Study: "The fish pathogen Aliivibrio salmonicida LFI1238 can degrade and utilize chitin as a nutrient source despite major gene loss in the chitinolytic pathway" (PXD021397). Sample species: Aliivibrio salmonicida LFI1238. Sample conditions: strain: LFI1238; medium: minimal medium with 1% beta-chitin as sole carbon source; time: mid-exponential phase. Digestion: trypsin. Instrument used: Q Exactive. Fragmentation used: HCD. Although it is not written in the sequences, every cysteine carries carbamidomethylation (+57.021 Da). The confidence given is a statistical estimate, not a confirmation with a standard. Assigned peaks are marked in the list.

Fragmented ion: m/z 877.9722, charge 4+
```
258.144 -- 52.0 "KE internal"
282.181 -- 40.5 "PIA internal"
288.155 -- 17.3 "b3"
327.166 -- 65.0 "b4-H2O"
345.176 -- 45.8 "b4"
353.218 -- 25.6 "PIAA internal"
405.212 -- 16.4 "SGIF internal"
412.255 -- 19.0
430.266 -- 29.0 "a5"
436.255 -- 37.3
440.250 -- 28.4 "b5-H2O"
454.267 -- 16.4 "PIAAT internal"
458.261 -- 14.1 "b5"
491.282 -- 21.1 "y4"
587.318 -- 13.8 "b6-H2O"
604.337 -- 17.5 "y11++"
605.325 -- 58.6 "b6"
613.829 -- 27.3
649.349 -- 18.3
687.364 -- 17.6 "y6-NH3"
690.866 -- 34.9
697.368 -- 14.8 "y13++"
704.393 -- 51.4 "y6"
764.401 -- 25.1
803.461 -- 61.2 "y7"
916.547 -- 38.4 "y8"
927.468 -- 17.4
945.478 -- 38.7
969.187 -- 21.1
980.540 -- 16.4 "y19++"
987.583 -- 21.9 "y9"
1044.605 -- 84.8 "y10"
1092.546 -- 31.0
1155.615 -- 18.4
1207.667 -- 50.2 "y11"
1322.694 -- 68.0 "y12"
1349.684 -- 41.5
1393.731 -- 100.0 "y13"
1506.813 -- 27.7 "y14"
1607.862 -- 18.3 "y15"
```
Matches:
#1 SLSGIFPQSFRDLTPIAATIADYGAIVVNKESK 0.99
Modifications: none
Chemical formula: C159H254N40O49
Precursor error: -0.5 ppm
Share of listed intensity explained: 76%
Bonds covered: 16 of 32
Species: Aliivibrio salmonicida